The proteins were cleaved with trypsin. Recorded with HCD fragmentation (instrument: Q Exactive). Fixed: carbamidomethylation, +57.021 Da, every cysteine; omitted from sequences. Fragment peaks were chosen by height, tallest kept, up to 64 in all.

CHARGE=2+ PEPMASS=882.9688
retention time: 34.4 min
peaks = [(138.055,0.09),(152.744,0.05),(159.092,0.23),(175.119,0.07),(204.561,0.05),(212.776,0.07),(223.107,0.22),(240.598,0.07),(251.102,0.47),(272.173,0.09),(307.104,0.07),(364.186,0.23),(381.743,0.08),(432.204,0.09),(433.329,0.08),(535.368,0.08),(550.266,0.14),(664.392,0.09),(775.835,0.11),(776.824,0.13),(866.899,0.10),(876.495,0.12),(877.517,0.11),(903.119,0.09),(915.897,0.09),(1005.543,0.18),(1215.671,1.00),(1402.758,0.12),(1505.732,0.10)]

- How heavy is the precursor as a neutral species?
  Neutral mass = 2 × (m/z − 1.00728) = 1763.923 Da.

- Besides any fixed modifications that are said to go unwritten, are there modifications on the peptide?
  No, none to report.

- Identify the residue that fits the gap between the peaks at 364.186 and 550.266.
  A difference of 186.080 is observed; it matches tryptophan (W), residue mass 186.079.

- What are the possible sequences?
  SYIWPIESQYLLPR (99%)

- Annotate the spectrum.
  {"175.119": "y1", "272.173": "y2", "876.495": "y7", "1005.543": "y8", "1215.671": "y10", "251.102": "b2", "364.186": "b3", "550.266": "b4", "223.107": "a2", "159.092": "imm W"}

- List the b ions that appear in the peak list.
  b2, b3 and b4.